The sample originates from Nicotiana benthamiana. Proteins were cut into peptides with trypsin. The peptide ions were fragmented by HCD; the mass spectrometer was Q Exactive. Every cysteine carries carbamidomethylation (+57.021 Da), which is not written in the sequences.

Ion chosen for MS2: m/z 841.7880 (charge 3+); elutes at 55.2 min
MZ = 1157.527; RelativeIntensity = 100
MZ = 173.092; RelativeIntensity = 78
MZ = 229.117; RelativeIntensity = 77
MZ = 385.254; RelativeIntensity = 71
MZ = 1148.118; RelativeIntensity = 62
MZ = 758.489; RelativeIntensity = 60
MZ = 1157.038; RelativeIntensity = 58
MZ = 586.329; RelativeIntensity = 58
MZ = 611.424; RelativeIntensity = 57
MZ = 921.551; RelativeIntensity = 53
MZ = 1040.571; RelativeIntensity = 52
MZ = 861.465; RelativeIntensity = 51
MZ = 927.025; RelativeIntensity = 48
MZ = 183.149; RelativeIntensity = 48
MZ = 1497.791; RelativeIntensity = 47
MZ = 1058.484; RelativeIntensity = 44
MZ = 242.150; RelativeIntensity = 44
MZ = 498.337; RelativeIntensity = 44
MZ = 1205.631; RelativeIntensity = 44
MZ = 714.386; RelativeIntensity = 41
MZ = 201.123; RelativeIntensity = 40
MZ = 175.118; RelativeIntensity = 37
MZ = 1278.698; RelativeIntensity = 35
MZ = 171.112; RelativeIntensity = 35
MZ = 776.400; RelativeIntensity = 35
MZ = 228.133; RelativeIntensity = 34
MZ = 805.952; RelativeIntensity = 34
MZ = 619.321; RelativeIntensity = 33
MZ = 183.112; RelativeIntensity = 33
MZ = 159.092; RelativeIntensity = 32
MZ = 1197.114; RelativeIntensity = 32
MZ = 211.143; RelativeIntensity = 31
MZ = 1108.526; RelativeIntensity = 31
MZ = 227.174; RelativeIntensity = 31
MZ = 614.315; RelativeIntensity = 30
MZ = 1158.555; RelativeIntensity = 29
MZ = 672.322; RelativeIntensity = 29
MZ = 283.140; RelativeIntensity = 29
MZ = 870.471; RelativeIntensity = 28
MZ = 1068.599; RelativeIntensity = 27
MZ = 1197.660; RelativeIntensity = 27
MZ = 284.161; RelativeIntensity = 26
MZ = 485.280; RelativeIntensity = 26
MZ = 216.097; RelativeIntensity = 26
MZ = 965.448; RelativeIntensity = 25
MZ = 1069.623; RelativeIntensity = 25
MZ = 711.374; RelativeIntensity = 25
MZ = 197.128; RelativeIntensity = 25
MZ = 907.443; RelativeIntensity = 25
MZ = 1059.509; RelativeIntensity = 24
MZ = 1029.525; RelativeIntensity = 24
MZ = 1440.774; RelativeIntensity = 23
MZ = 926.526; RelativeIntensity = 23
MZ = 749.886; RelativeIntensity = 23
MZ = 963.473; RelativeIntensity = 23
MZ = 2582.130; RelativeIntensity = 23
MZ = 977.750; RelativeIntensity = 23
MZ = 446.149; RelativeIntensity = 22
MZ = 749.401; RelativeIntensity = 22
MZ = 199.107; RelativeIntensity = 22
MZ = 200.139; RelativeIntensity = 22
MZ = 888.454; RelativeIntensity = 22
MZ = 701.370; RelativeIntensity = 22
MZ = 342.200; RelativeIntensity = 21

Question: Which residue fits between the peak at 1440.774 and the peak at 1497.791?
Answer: A difference of 57.017 is observed; it matches glycine (G), residue mass 57.021.

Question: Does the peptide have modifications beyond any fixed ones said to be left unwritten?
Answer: Negative.

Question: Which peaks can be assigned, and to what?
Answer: 175.118 y1; 385.254 y3; 498.337 y4; 611.424 y5; 758.489 y6; 921.551 y7; 1197.660 y9; 1440.774 y11; 1497.791 y12; 749.401 y12²⁺; 805.952 y13²⁺; 1040.571 y17²⁺; 1148.118 y19²⁺; 1205.631 y20²⁺; 229.117 b2; 672.322 b6; 861.465 y14-NH3²⁺; 1197.114 y20-NH3²⁺; 201.123 a2; 342.200 internal DLL; 446.149 internal DSQD

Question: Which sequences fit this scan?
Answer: LDSQDLLQIGDKEFYFLLPIR - 99%

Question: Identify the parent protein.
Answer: Uncharacterized protein LOC104221117 (LOC104221117, A0A1U7VR81, Nicotiana sylvestris), residues 96 to 116; number of other genes with the same peptide: 1.

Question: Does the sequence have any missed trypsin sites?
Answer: 1 altogether: after K12.

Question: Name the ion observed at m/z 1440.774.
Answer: Peak m/z 1440.774 -> y11: the last 11 residues (DKEFYFLLPIR), charge 1+.

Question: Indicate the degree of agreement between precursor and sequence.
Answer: The expected m/z is 841.7880, making the error 0.0 ppm.